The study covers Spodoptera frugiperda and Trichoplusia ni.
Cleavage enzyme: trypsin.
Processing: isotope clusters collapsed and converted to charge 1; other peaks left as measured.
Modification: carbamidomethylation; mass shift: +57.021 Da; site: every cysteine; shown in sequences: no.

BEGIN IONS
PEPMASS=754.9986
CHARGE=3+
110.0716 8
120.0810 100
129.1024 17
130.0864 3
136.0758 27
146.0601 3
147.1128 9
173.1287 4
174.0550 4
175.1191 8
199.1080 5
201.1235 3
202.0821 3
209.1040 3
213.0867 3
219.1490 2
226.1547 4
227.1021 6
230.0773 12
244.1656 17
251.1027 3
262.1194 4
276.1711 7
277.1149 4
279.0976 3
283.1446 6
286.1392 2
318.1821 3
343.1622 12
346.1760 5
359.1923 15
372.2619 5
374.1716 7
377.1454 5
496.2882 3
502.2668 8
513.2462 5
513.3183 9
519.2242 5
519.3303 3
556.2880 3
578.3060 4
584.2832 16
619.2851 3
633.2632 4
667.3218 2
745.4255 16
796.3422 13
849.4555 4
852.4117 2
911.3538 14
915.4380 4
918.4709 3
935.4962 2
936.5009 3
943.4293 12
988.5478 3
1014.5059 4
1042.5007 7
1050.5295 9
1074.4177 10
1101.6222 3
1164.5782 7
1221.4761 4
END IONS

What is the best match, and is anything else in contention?
FEVHAPDFVFYDYNCPDK, probability 0.98

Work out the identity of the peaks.
| m/z | ion |
|---|---|
| 147.11 | y1 +K |
| 359.19 | y3 +PD |
| 519.22 | y4 +C |
| 633.26 | y5 +N |
| 911.35 | y7 +DY |
| 1074.42 | y8 +Y |
| 1221.48 | y9 +F |
| 277.11 | b2 +FE |
| 513.25 | b4 +VH |
| 584.28 | b5 +A |
| 943.43 | b8 +PDF |
| 1042.50 | b9 +V |
| 129.10 | y1-H2O |
| 130.09 | y1-NH3 |
| 556.29 | a5 |
| 915.44 | a8 |
| 1014.51 | a9 |
| 209.10 | HA internal |
| 213.09 | PD internal |
| 251.10 | YD-CO internal |
| 279.10 | YD internal |
| 110.07 | imm H |
| 120.08 | imm F |
| 136.08 | imm Y |

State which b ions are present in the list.
b2, b4, b5, b8 and b9.

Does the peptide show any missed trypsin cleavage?
Missed cleavages: none.

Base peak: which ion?
m/z 120.0810 is assigned as imm F, that is, the immonium ion of phenylalanine.

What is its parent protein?
Protein-lysine N-methyltransferase SFRICE_009493 (LOC118275412, A0A2H1VX90, Spodoptera frugiperda), residues 111 to 128.